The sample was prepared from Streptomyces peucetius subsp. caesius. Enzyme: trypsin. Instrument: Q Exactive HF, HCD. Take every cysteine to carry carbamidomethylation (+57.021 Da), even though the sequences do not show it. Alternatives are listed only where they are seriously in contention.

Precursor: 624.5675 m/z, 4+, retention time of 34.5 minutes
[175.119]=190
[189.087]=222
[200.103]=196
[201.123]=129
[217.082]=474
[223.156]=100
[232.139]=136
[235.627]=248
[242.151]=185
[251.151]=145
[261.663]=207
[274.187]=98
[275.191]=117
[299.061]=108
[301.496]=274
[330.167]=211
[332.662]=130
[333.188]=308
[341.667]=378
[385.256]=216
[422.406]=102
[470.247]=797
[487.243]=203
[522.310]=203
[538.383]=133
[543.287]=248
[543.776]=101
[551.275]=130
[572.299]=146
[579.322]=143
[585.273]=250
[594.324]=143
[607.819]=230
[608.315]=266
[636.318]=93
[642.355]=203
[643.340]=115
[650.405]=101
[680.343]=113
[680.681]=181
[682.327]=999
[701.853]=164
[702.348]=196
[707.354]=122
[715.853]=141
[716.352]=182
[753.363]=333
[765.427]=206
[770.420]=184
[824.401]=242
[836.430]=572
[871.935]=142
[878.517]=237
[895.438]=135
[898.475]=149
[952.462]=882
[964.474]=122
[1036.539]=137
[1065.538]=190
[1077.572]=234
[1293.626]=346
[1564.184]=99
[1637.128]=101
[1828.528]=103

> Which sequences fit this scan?
- TDLQPRPIDAADHLGAAAPDHTGR [0.99]

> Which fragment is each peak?
y1 175.119
y2 232.139
y3 333.188
y4 470.247
y4^2 235.627
y5 585.273
y6 682.327
y6^2 341.667
y7 753.363
y8 824.401
y9 895.438
y10 952.462
y11 1065.538
y15^3 487.243
b2 217.082
b3 330.167
b9 1036.539
b12 1293.626
b13^2 715.853
b16^2 836.430
b17^2 871.935
y6-H2O^2 332.662
a2 189.087
internal GAA 200.103
internal HL-CO 223.156
internal LQ 242.151
internal HL 251.151
internal PRPID 579.322
b13^2 iso1 716.352

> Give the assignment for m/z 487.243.
m/z 487.243 is y15^3: the last 15 residues (AADHLGAAAPDHTGR), charge 3+.